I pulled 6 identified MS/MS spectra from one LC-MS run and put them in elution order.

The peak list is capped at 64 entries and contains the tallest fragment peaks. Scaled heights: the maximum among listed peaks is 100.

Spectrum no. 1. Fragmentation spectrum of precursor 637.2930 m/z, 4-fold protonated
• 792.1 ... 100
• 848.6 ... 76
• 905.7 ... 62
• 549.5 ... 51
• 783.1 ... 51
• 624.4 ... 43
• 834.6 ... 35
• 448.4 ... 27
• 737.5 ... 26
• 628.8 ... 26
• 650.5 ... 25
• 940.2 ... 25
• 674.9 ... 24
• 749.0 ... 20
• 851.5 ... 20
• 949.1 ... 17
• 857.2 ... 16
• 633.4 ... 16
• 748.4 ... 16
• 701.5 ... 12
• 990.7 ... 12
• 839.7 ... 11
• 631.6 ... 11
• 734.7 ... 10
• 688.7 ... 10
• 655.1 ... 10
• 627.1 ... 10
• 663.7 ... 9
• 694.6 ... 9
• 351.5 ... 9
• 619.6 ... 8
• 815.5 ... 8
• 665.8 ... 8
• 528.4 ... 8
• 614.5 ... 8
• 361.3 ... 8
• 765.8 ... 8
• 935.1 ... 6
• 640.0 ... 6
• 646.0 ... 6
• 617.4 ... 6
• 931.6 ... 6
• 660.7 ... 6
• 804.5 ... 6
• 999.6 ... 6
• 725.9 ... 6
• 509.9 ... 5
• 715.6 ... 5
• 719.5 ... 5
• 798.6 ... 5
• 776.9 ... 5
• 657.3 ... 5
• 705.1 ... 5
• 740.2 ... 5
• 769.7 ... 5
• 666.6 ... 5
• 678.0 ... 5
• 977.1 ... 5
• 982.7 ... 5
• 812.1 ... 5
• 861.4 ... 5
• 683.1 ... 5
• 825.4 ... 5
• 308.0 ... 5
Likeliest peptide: GMSADRERDENSFSLNSTTSSVR
Est. probability: 99%
PTMs: none
Cleavages seen: 11 of 22
Measured neutral mass: 2545.143 Da
Order not shown by the fragments: G1-D9, E10-N11, S21-R23
Peak labels:
• 792.1 ... 100 "b14(2+)"
• 848.6 ... 76 "b15(2+)"
• 905.7 ... 62 "b16(2+)"
• 549.5 ... 51 "y5"
• 783.1 ... 51 "b14-18(2+)"
• 624.4 ... 43 "none"
• 834.6 ... 35 "none"
• 448.4 ... 27 "y4"
• 737.5 ... 26 "y7"
• 628.8 ... 26 "none"
• 650.5 ... 25 "y6"
• 940.2 ... 25 "b17-18(2+)"
• 674.9 ... 24 "b12(2+)"
• 749.0 ... 20 "none"
• 851.5 ... 20 "y8"
• 949.1 ... 17 "b17(2+)"
• 857.2 ... 16 "none"
• 633.4 ... 16 "none"
• 748.4 ... 16 "b13(2+)"
• 701.5 ... 12 "none"
• 990.7 ... 12 "b18-18(2+)"
• 839.7 ... 11 "b15-18(2+)"
• 631.6 ... 11 "b11(2+)"
• 734.7 ... 10 "none"
• 688.7 ... 10 "none"
• 655.1 ... 10 "none"
• 627.1 ... 10 "none"
• 663.7 ... 9 "none"
• 694.6 ... 9 "none"
• 351.5 ... 9 "none"
• 619.6 ... 8 "none"
• 815.5 ... 8 "none"
• 665.8 ... 8 "none"
• 528.4 ... 8 "none"
• 614.5 ... 8 "none"
• 361.3 ... 8 "y3"
• 765.8 ... 8 "none"
• 935.1 ... 6 "none"
• 640.0 ... 6 "none"
• 646.0 ... 6 "none"
• 617.4 ... 6 "none"
• 931.6 ... 6 "none"
• 660.7 ... 6 "none"
• 804.5 ... 6 "none"
• 999.6 ... 6 "b18(2+)"
• 725.9 ... 6 "none"
• 509.9 ... 5 "b9(2+)"
• 715.6 ... 5 "none"
• 719.5 ... 5 "none"
• 798.6 ... 5 "none"
• 776.9 ... 5 "none"
• 657.3 ... 5 "none"
• 705.1 ... 5 "none"
• 740.2 ... 5 "none"
• 769.7 ... 5 "none"
• 666.6 ... 5 "none"
• 678.0 ... 5 "none"
• 977.1 ... 5 "none"
• 982.7 ... 5 "none"
• 812.1 ... 5 "none"
• 861.4 ... 5 "none"
• 683.1 ... 5 "none"
• 825.4 ... 5 "none"
• 308.0 ... 5 "none"

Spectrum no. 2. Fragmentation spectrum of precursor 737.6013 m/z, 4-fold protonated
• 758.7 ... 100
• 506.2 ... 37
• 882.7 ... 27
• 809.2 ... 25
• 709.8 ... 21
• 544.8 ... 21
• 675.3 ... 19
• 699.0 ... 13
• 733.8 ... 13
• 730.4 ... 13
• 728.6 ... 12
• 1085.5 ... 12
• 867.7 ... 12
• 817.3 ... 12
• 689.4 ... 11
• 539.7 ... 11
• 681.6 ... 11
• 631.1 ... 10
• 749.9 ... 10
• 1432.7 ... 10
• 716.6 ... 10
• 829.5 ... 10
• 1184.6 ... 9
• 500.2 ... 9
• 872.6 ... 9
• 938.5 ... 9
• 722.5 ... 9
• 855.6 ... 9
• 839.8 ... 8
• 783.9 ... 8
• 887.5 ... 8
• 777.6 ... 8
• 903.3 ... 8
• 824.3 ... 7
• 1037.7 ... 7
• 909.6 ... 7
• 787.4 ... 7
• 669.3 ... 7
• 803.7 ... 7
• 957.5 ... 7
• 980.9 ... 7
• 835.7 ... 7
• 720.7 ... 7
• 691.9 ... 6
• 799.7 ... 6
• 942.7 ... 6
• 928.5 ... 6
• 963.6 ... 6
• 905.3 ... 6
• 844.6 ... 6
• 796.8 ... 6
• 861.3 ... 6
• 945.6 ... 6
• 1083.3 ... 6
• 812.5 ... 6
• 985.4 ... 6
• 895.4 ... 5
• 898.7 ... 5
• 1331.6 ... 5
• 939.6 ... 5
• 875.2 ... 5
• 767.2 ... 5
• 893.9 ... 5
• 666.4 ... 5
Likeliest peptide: AKEPSSPGTDDVFTPGTGDSPSNQRIMR
Est. probability: 90%
PTMs: none
Cleavages seen: 10 of 27
Measured neutral mass: 2946.376 Da
Order not shown by the fragments: A1-T9, G18-D19, S20-S22, N23-R28
Peak labels:
• 758.7 ... 100 "y14(2+)"
• 506.2 ... 37 "y14(3+)"
• 882.7 ... 27 "y16(2+)"
• 809.2 ... 25 "y15(2+)"
• 709.8 ... 21 "y13(2+)"
• 544.8 ... 21 "y9(2+)"
• 675.3 ... 19 "none"
• 699.0 ... 13 "none"
• 733.8 ... 13 "none"
• 730.4 ... 13 "none"
• 728.6 ... 12 "none"
• 1085.5 ... 12 "b11"
• 867.7 ... 12 "none"
• 817.3 ... 12 "y6"
• 689.4 ... 11 "none"
• 539.7 ... 11 "y15(3+)"
• 681.6 ... 11 "y12(2+)"
• 631.1 ... 10 "y11(2+)"
• 749.9 ... 10 "none"
• 1432.7 ... 10 "b14"
• 716.6 ... 10 "none"
• 829.5 ... 10 "none"
• 1184.6 ... 9 "b12"
• 500.2 ... 9 "none"
• 872.6 ... 9 "none"
• 938.5 ... 9 "none"
• 722.5 ... 9 "none"
• 855.6 ... 9 "b9"
• 839.8 ... 8 "none"
• 783.9 ... 8 "none"
• 887.5 ... 8 "y7-17"
• 777.6 ... 8 "none"
• 903.3 ... 8 "none"
• 824.3 ... 7 "none"
• 1037.7 ... 7 "none"
• 909.6 ... 7 "none"
• 787.4 ... 7 "none"
• 669.3 ... 7 "none"
• 803.7 ... 7 "none"
• 957.5 ... 7 "none"
• 980.9 ... 7 "none"
• 835.7 ... 7 "none"
• 720.7 ... 7 "none"
• 691.9 ... 6 "none"
• 799.7 ... 6 "none"
• 942.7 ... 6 "none"
• 928.5 ... 6 "none"
• 963.6 ... 6 "none"
• 905.3 ... 6 "none"
• 844.6 ... 6 "b17(2+)"
• 796.8 ... 6 "none"
• 861.3 ... 6 "none"
• 945.6 ... 6 "none"
• 1083.3 ... 6 "none"
• 812.5 ... 6 "none"
• 985.4 ... 6 "none"
• 895.4 ... 5 "none"
• 898.7 ... 5 "none"
• 1331.6 ... 5 "b13"
• 939.6 ... 5 "none"
• 875.2 ... 5 "none"
• 767.2 ... 5 "none"
• 893.9 ... 5 "none"
• 666.4 ... 5 "b13(2+)"

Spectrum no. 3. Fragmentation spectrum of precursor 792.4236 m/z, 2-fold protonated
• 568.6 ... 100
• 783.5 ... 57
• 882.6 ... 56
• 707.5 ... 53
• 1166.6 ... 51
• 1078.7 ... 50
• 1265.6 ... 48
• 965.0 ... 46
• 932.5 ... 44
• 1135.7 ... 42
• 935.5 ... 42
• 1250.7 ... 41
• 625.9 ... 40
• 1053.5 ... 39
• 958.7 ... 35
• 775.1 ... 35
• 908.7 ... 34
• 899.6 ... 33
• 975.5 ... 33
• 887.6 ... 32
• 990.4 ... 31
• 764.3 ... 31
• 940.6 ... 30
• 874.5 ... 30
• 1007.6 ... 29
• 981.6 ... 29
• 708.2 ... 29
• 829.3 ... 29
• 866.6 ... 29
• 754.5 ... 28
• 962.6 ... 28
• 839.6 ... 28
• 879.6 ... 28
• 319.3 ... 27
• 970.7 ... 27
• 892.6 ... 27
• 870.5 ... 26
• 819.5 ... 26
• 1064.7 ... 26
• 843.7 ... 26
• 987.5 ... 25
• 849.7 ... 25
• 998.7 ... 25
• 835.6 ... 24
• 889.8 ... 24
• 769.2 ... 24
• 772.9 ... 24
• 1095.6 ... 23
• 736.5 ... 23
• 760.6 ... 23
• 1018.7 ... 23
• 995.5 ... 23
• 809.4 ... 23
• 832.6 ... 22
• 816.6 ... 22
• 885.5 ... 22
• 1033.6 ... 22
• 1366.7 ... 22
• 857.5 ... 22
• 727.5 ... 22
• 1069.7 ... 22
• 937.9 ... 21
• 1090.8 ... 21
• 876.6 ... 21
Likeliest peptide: GLYDGPVHDVIVTAK
Est. probability: 99%
PTMs: none
Cleavages seen: 12 of 14
Measured neutral mass: 1582.833 Da
Order not shown by the fragments: D9-V10, A14-K15
Peak labels:
• 568.6 ... 100 "y11(2+)"
• 783.5 ... 57 "prec-18(2+)"
• 882.6 ... 56 "y8"
• 707.5 ... 53 "y13(2+)"
• 1166.6 ... 51 "b11"
• 1078.7 ... 50 "y10"
• 1265.6 ... 48 "b12"
• 965.0 ... 46 "none"
• 932.5 ... 44 "none"
• 1135.7 ... 42 "y11"
• 935.5 ... 42 "none"
• 1250.7 ... 41 "y12"
• 625.9 ... 40 "y12(2+)"
• 1053.5 ... 39 "b10"
• 958.7 ... 35 "none"
• 775.1 ... 35 "none"
• 908.7 ... 34 "none"
• 899.6 ... 33 "none"
• 975.5 ... 33 "none"
• 887.6 ... 32 "none"
• 990.4 ... 31 "none"
• 764.3 ... 31 "y14(2+)"
• 940.6 ... 30 "none"
• 874.5 ... 30 "none"
• 1007.6 ... 29 "none"
• 981.6 ... 29 "y9"
• 708.2 ... 29 "none"
• 829.3 ... 29 "none"
• 866.6 ... 29 "none"
• 754.5 ... 28 "none"
• 962.6 ... 28 "none"
• 839.6 ... 28 "b8"
• 879.6 ... 28 "none"
• 319.3 ... 27 "y3"
• 970.7 ... 27 "none"
• 892.6 ... 27 "none"
• 870.5 ... 26 "none"
• 819.5 ... 26 "none"
• 1064.7 ... 26 "none"
• 843.7 ... 26 "none"
• 987.5 ... 25 "none"
• 849.7 ... 25 "none"
• 998.7 ... 25 "none"
• 835.6 ... 24 "none"
• 889.8 ... 24 "none"
• 769.2 ... 24 "none"
• 772.9 ... 24 "none"
• 1095.6 ... 23 "none"
• 736.5 ... 23 "none"
• 760.6 ... 23 "none"
• 1018.7 ... 23 "none"
• 995.5 ... 23 "none"
• 809.4 ... 23 "none"
• 832.6 ... 22 "none"
• 816.6 ... 22 "none"
• 885.5 ... 22 "none"
• 1033.6 ... 22 "none"
• 1366.7 ... 22 "b13"
• 857.5 ... 22 "none"
• 727.5 ... 22 "y7-18"
• 1069.7 ... 22 "none"
• 937.9 ... 21 "none"
• 1090.8 ... 21 "none"
• 876.6 ... 21 "none"

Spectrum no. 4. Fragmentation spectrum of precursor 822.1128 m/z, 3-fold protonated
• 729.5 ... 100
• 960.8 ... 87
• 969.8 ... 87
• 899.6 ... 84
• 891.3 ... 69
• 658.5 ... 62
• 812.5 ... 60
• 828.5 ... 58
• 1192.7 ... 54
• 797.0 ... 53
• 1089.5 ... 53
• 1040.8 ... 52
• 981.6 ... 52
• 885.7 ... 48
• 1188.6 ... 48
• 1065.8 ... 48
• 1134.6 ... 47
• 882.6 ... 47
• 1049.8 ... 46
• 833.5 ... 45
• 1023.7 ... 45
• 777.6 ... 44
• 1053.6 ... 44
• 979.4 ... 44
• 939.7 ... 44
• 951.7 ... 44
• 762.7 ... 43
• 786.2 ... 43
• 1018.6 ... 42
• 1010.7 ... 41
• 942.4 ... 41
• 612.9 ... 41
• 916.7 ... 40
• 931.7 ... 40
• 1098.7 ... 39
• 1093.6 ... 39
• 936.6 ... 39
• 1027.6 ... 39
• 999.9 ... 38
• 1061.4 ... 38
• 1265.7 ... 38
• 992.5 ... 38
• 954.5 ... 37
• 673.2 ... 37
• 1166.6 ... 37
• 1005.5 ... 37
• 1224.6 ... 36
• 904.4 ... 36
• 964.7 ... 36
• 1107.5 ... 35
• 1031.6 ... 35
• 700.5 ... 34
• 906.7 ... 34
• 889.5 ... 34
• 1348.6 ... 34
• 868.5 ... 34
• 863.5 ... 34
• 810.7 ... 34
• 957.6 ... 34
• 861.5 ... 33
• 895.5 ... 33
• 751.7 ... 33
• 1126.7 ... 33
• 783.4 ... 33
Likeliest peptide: GLYDGPVHDVIVTAKAVAPTPTSR
Est. probability: 99%
PTMs: none
Cleavages seen: 11 of 23
Measured neutral mass: 2463.317 Da
Order not shown by the fragments: G1-P6, V7-D9, P19-R24
Peak labels:
• 729.5 ... 100 "y7"
• 960.8 ... 87 "none"
• 969.8 ... 87 "none"
• 899.6 ... 84 "y9"
• 891.3 ... 69 "none"
• 658.5 ... 62 "y6"
• 812.5 ... 60 "none"
• 828.5 ... 58 "y8"
• 1192.7 ... 54 "none"
• 797.0 ... 53 "none"
• 1089.5 ... 53 "none"
• 1040.8 ... 52 "none"
• 981.6 ... 52 "none"
• 885.7 ... 48 "none"
• 1188.6 ... 48 "none"
• 1065.8 ... 48 "none"
• 1134.6 ... 47 "none"
• 882.6 ... 47 "none"
• 1049.8 ... 46 "none"
• 833.5 ... 45 "none"
• 1023.7 ... 45 "none"
• 777.6 ... 44 "none"
• 1053.6 ... 44 "b10"
• 979.4 ... 44 "none"
• 939.7 ... 44 "none"
• 951.7 ... 44 "none"
• 762.7 ... 43 "none"
• 786.2 ... 43 "none"
• 1018.6 ... 42 "none"
• 1010.7 ... 41 "none"
• 942.4 ... 41 "none"
• 612.9 ... 41 "none"
• 916.7 ... 40 "none"
• 931.7 ... 40 "y18(2+)"
• 1098.7 ... 39 "y11"
• 1093.6 ... 39 "none"
• 936.6 ... 39 "none"
• 1027.6 ... 39 "y10"
• 999.9 ... 38 "none"
• 1061.4 ... 38 "none"
• 1265.7 ... 38 "b12"
• 992.5 ... 38 "none"
• 954.5 ... 37 "b9"
• 673.2 ... 37 "none"
• 1166.6 ... 37 "b11"
• 1005.5 ... 37 "none"
• 1224.6 ... 36 "none"
• 904.4 ... 36 "none"
• 964.7 ... 36 "none"
• 1107.5 ... 35 "none"
• 1031.6 ... 35 "none"
• 700.5 ... 34 "none"
• 906.7 ... 34 "none"
• 889.5 ... 34 "none"
• 1348.6 ... 34 "none"
• 868.5 ... 34 "b17(2+)"
• 863.5 ... 34 "none"
• 810.7 ... 34 "none"
• 957.6 ... 34 "none"
• 861.5 ... 33 "none"
• 895.5 ... 33 "none"
• 751.7 ... 33 "none"
• 1126.7 ... 33 "none"
• 783.4 ... 33 "none"

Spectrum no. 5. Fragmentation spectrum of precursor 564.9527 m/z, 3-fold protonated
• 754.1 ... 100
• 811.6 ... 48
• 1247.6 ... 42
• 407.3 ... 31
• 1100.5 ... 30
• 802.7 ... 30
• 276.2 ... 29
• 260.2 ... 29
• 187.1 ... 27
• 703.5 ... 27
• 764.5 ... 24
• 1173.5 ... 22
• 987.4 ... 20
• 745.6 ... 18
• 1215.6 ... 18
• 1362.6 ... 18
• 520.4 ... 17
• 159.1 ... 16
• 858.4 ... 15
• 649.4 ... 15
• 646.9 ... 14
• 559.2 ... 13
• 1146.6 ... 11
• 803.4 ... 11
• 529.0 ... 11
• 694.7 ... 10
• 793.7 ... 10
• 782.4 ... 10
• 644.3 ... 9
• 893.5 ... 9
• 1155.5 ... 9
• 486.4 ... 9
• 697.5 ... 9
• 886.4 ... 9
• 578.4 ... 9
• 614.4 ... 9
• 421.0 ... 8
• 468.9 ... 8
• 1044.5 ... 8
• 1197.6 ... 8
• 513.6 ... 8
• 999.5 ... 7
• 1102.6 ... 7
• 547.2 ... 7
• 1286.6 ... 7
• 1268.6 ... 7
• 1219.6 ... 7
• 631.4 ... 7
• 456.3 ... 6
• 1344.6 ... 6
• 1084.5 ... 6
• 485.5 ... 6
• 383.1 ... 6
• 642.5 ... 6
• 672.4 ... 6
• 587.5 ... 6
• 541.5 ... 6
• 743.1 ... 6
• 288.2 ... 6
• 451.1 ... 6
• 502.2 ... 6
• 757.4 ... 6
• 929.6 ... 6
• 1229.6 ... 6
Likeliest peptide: ADTLRDQEDEIFKL
Est. probability: 99%
PTMs: none
Cleavages seen: 11 of 13
Measured neutral mass: 1691.836 Da
Order not shown by the fragments: R5-D6, K13-L14
Peak labels:
• 754.1 ... 100 "y12(2+)"
• 811.6 ... 48 "y13(2+)"
• 1247.6 ... 42 "none"
• 407.3 ... 31 "y3"
• 1100.5 ... 30 "none"
• 802.7 ... 30 "y13-18(2+)"
• 276.2 ... 29 "none"
• 260.2 ... 29 "y2"
• 187.1 ... 27 "b2"
• 703.5 ... 27 "y11(2+)"
• 764.5 ... 24 "y6"
• 1173.5 ... 22 "b10"
• 987.4 ... 20 "none"
• 745.6 ... 18 "none"
• 1215.6 ... 18 "none"
• 1362.6 ... 18 "none"
• 520.4 ... 17 "y4"
• 159.1 ... 16 "a2"
• 858.4 ... 15 "none"
• 649.4 ... 15 "y5"
• 646.9 ... 14 "y10(2+)"
• 559.2 ... 13 "prec-18(3+)"
• 1146.6 ... 11 "none"
• 803.4 ... 11 "none"
• 529.0 ... 11 "none"
• 694.7 ... 10 "none"
• 793.7 ... 10 "none"
• 782.4 ... 10 "none"
• 644.3 ... 9 "none"
• 893.5 ... 9 "y7"
• 1155.5 ... 9 "b10-18"
• 486.4 ... 9 "none"
• 697.5 ... 9 "none"
• 886.4 ... 9 "none"
• 578.4 ... 9 "b10-18(2+)"
• 614.4 ... 9 "none"
• 421.0 ... 8 "none"
• 468.9 ... 8 "none"
• 1044.5 ... 8 "b9"
• 1197.6 ... 8 "none"
• 513.6 ... 8 "none"
• 999.5 ... 7 "none"
• 1102.6 ... 7 "none"
• 547.2 ... 7 "none"
• 1286.6 ... 7 "b11"
• 1268.6 ... 7 "b11-18"
• 1219.6 ... 7 "none"
• 631.4 ... 7 "y5-18"
• 456.3 ... 6 "b8-18(2+)"
• 1344.6 ... 6 "none"
• 1084.5 ... 6 "none"
• 485.5 ... 6 "none"
• 383.1 ... 6 "none"
• 642.5 ... 6 "none"
• 672.4 ... 6 "b6"
• 587.5 ... 6 "b10(2+)"
• 541.5 ... 6 "y13(3+)"
• 743.1 ... 6 "none"
• 288.2 ... 6 "b3"
• 451.1 ... 6 "none"
• 502.2 ... 6 "none"
• 757.4 ... 6 "none"
• 929.6 ... 6 "b8"
• 1229.6 ... 6 "none"

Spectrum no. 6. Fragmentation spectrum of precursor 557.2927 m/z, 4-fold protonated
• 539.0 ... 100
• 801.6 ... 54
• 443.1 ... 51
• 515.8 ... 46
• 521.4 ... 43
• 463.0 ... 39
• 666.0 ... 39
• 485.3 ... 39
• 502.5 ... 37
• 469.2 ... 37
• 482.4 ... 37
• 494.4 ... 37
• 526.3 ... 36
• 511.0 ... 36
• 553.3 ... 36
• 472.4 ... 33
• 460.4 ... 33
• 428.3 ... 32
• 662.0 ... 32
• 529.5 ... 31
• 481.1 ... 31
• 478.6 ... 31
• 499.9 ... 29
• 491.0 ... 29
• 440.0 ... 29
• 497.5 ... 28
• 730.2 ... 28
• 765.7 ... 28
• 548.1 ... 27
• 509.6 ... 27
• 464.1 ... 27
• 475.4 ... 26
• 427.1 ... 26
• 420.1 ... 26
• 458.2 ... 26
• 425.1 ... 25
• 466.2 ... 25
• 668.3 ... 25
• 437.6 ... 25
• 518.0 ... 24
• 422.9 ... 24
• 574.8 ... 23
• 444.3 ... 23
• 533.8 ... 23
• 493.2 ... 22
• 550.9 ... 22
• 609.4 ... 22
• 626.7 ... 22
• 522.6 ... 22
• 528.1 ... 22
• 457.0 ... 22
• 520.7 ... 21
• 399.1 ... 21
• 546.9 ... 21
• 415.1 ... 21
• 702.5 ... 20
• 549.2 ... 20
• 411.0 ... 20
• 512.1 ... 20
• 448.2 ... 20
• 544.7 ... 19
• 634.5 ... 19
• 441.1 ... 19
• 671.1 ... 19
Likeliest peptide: VAAVNAVAAELEAEGYHDLKR
Est. probability: 99%
PTMs: none
Cleavages seen: 5 of 20
Measured neutral mass: 2225.142 Da
Order not shown by the fragments: V1-A6, A8-E10, E12-Y16, H17-R21
Peak labels:
• 539.0 ... 100 "none"
• 801.6 ... 54 "y14(2+)"
• 443.1 ... 51 "none"
• 515.8 ... 46 "none"
• 521.4 ... 43 "none"
• 463.0 ... 39 "none"
• 666.0 ... 39 "y11(2+)"
• 485.3 ... 39 "none"
• 502.5 ... 37 "none"
• 469.2 ... 37 "none"
• 482.4 ... 37 "none"
• 494.4 ... 37 "none"
• 526.3 ... 36 "b6"
• 511.0 ... 36 "none"
• 553.3 ... 36 "none"
• 472.4 ... 33 "none"
• 460.4 ... 33 "none"
• 428.3 ... 32 "none"
• 662.0 ... 32 "none"
• 529.5 ... 31 "none"
• 481.1 ... 31 "none"
• 478.6 ... 31 "none"
• 499.9 ... 29 "none"
• 491.0 ... 29 "none"
• 440.0 ... 29 "none"
• 497.5 ... 28 "none"
• 730.2 ... 28 "none"
• 765.7 ... 28 "none"
• 548.1 ... 27 "none"
• 509.6 ... 27 "none"
• 464.1 ... 27 "none"
• 475.4 ... 26 "none"
• 427.1 ... 26 "none"
• 420.1 ... 26 "none"
• 458.2 ... 26 "none"
• 425.1 ... 25 "none"
• 466.2 ... 25 "none"
• 668.3 ... 25 "y5"
• 437.6 ... 25 "none"
• 518.0 ... 24 "none"
• 422.9 ... 24 "none"
• 574.8 ... 23 "none"
• 444.3 ... 23 "none"
• 533.8 ... 23 "none"
• 493.2 ... 22 "none"
• 550.9 ... 22 "none"
• 609.4 ... 22 "y10(2+)"
• 626.7 ... 22 "none"
• 522.6 ... 22 "none"
• 528.1 ... 22 "none"
• 457.0 ... 22 "none"
• 520.7 ... 21 "none"
• 399.1 ... 21 "none"
• 546.9 ... 21 "none"
• 415.1 ... 21 "none"
• 702.5 ... 20 "none"
• 549.2 ... 20 "none"
• 411.0 ... 20 "none"
• 512.1 ... 20 "none"
• 448.2 ... 20 "none"
• 544.7 ... 19 "none"
• 634.5 ... 19 "none"
• 441.1 ... 19 "none"
• 671.1 ... 19 "none"

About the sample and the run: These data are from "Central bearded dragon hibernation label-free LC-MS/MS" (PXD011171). Source species: Pogona vitticeps. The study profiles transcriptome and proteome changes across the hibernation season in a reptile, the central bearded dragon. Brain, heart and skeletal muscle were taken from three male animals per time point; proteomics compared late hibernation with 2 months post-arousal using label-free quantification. Tissue homogenized in RIPA buffer with protease inhibitors, trypsin digestion, nanoLC C18 60 min gradient, Orbitrap Fusion Lumos positive DDA, HCD with ion-trap MS2, label-free quantification, Mascot search. The digestion used trypsin. Data were collected on Orbitrap Fusion Lumos. MS2 resolution: low (0.5 m/z tolerance).